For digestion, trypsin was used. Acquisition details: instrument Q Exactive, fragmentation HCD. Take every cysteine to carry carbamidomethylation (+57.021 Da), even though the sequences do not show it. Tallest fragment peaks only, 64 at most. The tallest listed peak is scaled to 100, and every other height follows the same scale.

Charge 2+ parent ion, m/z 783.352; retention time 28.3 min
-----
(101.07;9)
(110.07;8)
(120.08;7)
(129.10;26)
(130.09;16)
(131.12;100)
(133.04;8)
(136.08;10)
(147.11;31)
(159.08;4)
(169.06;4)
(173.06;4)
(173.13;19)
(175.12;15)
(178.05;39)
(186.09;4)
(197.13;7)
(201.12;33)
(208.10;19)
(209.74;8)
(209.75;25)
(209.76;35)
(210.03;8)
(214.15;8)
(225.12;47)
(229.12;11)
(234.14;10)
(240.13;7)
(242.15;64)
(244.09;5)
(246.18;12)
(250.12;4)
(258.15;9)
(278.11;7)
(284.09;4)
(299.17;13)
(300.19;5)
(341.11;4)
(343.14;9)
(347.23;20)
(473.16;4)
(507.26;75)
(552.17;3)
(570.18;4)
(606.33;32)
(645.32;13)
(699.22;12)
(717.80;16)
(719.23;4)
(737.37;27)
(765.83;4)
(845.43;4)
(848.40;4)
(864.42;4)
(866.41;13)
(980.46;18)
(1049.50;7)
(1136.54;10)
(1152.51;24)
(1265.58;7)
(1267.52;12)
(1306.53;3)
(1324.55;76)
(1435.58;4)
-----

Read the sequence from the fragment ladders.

Precursor record: m/z 783.352 | charge 2+ | neutral mass 1564.689 Da.

y ladder, starting at 19.018 for water plus a proton, read from the C-terminus:
y1 147.11: +128.09 = K
y2 246.18: +99.07 = V
y3 347.23: +101.05 = T
y4 507.26: +160.03 = C(+57.02)
y5 606.33: +99.07 = V
y6 737.37: +131.04 = M
y7 866.41: +129.04 = E
y8 980.46: +114.05 = N
y10 1152.51: +172.05 = a gap (could be D + G, in either order)
y11 1267.52: +115.01 = D
y12 1324.55: +57.03 = G
Remaining mass between the last y ion and MH+: 241.15 = a gap (could be L/I + Q, in either order)

Here is the b series, read from the N-terminus and starting from a proton (1.007):
b2 242.15: +241.14 = a gap (could be L/I + Q, in either order)
b3 299.17: +57.02 = G

The steps fix (241.14 Da)GD(172.05 Da)NEMVCTVK, where a mass stands for residues that they leave open.

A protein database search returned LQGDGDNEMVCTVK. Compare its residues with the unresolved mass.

- LQ: calculated 241.143, observed 241.14
- GD: calculated 172.048, observed 172.05
Peptide mass: 1564.686 Da (calculated).

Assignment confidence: 0.99
Marked peaks: 147.11 (y1); 246.18 (y2); 347.23 (y3); 507.26 (y4); 606.33 (y5); 737.37 (y6); 866.41 (y7); 980.46 (y8); 1152.51 (y10); 1267.52 (y11); 1324.55 (y12); 242.15 (b2); 299.17 (b3); 129.10 (y1-H2O); 130.09 (y1-NH3); 848.40 (y7-H2O); 1435.58 (y13-NH3); 717.80 (y13-H2O++); 225.12 (b2-NH3); 214.15 (a2); 173.06 (internal GD); 173.13 (internal TV-CO); 186.09 (internal QG); 201.12 (internal TV); 244.09 (internal NE); 101.07 (immonium Q); 133.04 (immonium C(cam))